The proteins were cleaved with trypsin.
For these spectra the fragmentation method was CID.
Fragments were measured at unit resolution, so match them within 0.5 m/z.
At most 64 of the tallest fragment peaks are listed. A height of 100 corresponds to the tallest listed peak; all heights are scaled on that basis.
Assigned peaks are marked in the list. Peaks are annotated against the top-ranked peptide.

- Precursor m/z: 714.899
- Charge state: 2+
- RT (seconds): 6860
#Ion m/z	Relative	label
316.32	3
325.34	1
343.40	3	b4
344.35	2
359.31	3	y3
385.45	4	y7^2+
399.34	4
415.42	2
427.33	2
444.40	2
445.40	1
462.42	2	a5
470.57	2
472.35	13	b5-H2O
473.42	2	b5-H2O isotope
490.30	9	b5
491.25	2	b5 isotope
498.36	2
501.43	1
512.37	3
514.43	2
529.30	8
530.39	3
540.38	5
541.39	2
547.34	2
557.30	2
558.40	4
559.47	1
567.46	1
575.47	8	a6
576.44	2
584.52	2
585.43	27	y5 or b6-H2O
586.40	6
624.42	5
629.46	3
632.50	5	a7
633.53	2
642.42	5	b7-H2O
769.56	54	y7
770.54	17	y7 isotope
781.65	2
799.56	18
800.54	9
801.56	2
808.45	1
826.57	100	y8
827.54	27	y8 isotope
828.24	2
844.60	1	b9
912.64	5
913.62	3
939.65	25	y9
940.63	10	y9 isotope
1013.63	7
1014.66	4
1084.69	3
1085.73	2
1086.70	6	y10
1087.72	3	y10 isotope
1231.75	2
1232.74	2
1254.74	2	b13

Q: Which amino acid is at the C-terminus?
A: Arginine [R].

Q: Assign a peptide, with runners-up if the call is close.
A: {"AGLTFIGPSPEAIR": "confident, 99%"}